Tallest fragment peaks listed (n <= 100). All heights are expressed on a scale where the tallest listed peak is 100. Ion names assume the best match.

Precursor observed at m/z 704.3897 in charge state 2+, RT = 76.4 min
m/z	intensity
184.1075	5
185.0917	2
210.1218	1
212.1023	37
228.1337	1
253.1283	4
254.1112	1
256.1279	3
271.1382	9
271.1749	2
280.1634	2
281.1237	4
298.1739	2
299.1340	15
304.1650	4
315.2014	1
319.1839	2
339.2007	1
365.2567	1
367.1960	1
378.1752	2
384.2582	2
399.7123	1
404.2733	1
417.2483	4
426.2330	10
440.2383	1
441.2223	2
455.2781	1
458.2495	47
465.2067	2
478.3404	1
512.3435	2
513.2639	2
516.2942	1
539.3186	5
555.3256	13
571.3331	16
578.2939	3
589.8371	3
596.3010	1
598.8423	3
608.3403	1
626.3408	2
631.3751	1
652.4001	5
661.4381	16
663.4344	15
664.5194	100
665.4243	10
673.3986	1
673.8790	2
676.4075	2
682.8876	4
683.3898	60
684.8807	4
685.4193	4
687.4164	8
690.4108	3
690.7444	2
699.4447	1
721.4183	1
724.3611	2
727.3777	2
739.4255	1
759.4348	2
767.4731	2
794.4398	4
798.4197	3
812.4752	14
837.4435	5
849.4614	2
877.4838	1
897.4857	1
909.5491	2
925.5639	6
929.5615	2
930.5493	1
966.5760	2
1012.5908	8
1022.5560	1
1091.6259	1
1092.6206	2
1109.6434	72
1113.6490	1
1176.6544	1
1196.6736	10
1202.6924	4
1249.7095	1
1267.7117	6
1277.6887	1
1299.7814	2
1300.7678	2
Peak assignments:
  458.2495 y3
  571.3331 y4
  812.4752 y6
  925.5639 y7
  1012.5908 y8
  1109.6434 y9
  555.3256 y9^2
  1196.6736 y10
  598.8423 y10^2
  1267.7117 y11
  212.1023 b2
  299.1340 b3
  596.3010 b6
  724.3611 b7
  837.4435 b8
  440.2383 y3-H2O
  441.2223 y3-NH3
  1091.6259 y9-H2O
  1092.6206 y9-NH3
  589.8371 y10-H2O^2
  1249.7095 y11-H2O
  281.1237 b3-H2O
  378.1752 b4-H2O
  465.2067 b5-H2O
  578.2939 b6-H2O
  184.1075 a2
  271.1382 a3
  185.0917 SP internal
  256.1279 ASP internal
  280.1634 PSL-H2O internal
  298.1739 PSL internal
  426.2330 PSLQ internal
  539.3186 PSLQL internal
  652.4001 PSLQLL internal
Best hit: (+43.01)-PASPSLQLLPWR
ID confidence: high, 99%
Chemical formula: C65H102N18O17 | Calculated mass: 1406.7670 Da | Error: -1.6 ppm | Bond coverage: 9 of 11 | Source protein: RelA-associated inhibitor (PPP1R13L, Q8WUF5) | Protein's organism: Homo sapiens | Measured neutral mass: 1406.765 Da | Order not fixed by the main ion series: P10-R12

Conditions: Source species: Homo sapiens. Experimental condition: strain: BT-474; material: cultured breast cancer cells; extract: full proteome, hydrophilic strong anion exchange fractionation; fraction: 2. The protease used was trypsin. Tandem mass spectra were obtained by HCD.